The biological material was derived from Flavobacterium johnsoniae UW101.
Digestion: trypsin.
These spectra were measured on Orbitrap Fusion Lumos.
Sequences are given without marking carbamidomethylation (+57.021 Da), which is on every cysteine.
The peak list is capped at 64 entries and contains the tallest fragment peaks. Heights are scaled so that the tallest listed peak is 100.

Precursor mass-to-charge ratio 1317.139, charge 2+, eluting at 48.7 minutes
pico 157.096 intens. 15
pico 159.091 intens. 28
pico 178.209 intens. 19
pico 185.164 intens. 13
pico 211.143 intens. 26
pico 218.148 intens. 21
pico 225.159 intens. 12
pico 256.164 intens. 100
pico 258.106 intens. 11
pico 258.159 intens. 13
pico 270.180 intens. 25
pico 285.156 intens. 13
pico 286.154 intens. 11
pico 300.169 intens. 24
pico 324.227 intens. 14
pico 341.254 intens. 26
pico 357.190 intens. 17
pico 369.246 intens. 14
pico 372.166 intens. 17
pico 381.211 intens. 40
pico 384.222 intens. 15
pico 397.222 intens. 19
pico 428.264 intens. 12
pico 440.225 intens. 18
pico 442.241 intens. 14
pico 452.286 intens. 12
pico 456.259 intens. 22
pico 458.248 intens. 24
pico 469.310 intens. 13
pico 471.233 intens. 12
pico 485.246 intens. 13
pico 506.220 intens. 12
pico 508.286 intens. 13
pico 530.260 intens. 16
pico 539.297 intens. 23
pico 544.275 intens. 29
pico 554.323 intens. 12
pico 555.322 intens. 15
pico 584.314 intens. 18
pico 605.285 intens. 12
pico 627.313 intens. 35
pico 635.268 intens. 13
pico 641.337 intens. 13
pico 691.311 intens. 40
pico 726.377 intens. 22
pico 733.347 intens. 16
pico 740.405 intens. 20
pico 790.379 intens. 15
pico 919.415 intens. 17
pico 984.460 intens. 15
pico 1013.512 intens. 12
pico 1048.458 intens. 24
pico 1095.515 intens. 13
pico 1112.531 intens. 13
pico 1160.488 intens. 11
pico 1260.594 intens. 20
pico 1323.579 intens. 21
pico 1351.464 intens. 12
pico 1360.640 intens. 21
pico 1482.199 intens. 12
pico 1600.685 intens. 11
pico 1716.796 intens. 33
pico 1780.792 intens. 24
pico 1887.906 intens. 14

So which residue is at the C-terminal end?
Lysine [K].

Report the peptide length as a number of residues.
It contains 24 residues.

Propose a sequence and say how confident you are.
VGVIWGAGIGGLETFQEEVM[Oxidation]YYAK (99%)

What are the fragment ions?
b2 = 157.096, Imm-W = 159.091, y2 = 218.148, b3 = 256.164, int. GVI = 270.180, int. GIGG = 285.156, a4 = 341.254, int. IWG = 357.190, b4 = 369.246, int. WGAG = 372.166, y3 = 381.211, int. GVIW = 456.259, int. ETFQ = 506.220, y4 = 544.275, b5 = 555.322, y5-CH4SO = 627.313, y5 = 691.311, y6-CH4SO = 726.377, b8 = 740.405, y6 = 790.379, y7 = 919.415, y8-CH4SO = 984.460, y8 = 1048.458, y10 = 1323.579, y11-CH4SO = 1360.640, y15-CH4SO = 1716.796, y15 = 1780.792